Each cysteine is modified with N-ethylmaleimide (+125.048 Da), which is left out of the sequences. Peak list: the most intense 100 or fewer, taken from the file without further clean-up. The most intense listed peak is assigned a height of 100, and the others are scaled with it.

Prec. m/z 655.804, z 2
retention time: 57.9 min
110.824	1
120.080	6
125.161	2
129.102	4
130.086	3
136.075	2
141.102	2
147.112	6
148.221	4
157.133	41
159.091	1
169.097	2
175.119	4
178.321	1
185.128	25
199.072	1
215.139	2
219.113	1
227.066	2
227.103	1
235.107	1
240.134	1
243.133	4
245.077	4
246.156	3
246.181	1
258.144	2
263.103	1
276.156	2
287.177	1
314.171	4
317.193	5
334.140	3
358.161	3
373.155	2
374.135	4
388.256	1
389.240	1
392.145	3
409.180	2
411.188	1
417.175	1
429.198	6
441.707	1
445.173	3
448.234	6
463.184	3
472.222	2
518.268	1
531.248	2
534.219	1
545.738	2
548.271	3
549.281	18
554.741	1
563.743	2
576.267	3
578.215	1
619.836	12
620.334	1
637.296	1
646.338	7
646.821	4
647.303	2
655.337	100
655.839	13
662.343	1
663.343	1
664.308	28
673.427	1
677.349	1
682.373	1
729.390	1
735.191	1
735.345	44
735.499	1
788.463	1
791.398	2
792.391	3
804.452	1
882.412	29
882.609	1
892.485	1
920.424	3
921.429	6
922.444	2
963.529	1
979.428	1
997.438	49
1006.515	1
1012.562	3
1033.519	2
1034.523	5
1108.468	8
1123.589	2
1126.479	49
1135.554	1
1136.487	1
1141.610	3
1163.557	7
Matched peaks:
mz,ion
120.080,immonium F
157.133,a2+
175.119,y1+
185.128,b2+
215.139,internal LE-CO
219.113,internal FA
227.066,internal ED-H2O
235.107,internal DF-CO
243.133,internal LE
245.077,internal ED
246.156,y2+
263.103,internal DF
314.171,b3+
317.193,y3+
334.140,internal DFA
358.161,internal LED
374.135,internal EDF-H2O
392.145,internal EDF
411.188,b4-H2O+
429.198,b4+
441.707,y8++
448.234,y4+
463.184,internal EDFA
548.271,a5+
549.281,y5+
554.741,y10-H2O++
563.743,y10++
576.267,b5+
647.303,b6+
664.308,y6+
735.345,y7+
882.412,y8+
979.428,y9-H2O+
997.438,y9+
1108.468,y10-H2O+
1126.479,y10+
1136.487,b11+
Rank 1: ALEDFADTMAAR
ID confidence: almost certain, 99%
Modified residues: none
Molecular formula: C55H87N15O20S
Theoretical neutral mass: 1309.5973 Da
Share of listed intensity explained: 60%
Cleavages seen: 10 of 11
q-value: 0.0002
Neutral mass: 1309.593 Da
Order taken from the database: A1-L2

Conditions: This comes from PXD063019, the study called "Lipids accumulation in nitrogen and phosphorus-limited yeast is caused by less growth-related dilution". Species listed for the study: Yarrowia lipolytica and Rhodotorula toruloides. The sample: strain: IFO0880; material: cells; method: label-free data-dependent acquisition, Orbitrap Fusion Lumos. Digestion enzyme: trypsin. The spectra were recorded with HCD fragmentation.